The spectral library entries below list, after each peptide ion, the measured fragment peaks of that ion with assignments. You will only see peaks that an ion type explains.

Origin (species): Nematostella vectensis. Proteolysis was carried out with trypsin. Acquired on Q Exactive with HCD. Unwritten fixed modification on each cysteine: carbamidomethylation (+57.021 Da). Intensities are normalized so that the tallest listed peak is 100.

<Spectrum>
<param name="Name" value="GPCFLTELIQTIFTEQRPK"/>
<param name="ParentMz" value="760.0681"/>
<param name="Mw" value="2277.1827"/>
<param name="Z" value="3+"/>
<masses>187.144 212.103 215.139 230.113 231.097 242.149 244.165 258.090 280.111 287.117 297.101 308.106 315.112 344.181 400.266 405.162 421.191 434.185 453.244 457.266 462.181 528.325 547.270 575.266 624.340 657.367 680.882 681.386 737.423 737.926 741.395 758.414 787.338 801.945 805.353 843.963 852.469 888.460 905.482 909.011 918.433 982.546 1018.566 1031.521 1062.558 1119.613 1230.647 1247.672 1360.759 1473.850</masses>
<heights>4.9 10.6 6.7 5.0 15.0 6.4 13.3 10.5 13.2 11.8 5.9 10.6 70.4 29.9 7.5 5.7 5.3 14.9 8.0 16.2 15.7 25.3 18.7 12.5 14.0 20.5 9.5 9.5 10.0 10.2 6.5 46.0 5.5 15.0 11.0 4.9 43.1 5.9 100.0 36.6 14.4 29.2 30.9 9.1 19.5 53.7 12.2 50.0 19.6 6.0</heights>
<label>"int LT-CO" "int QT-H2O" "int LT" "int QT" "int TE" "int IQ" "y2" "int PC" "int CF-CO" "a3" "b3-H2O" "int CF" "b3" "int LTE" "y3" "int PCF" "int CFL" "a4" "y7++" "int LTEL" "b4" "y4" "a5" "b5" "y10++" "y5" "y11++" "y11++ isotope" "y12++" "y12++ isotope" "y6-NH3" "y6" "b7-H2O" "y13++" "b7" "y14-NH3++" "y14++" "y7-NH3" "y7" "y15++" "b8" "y16++" "y8" "b9" "y17++" "y9" "y10-NH3" "y10" "y11" "y12"</label>
</Spectrum>
Certainty: very high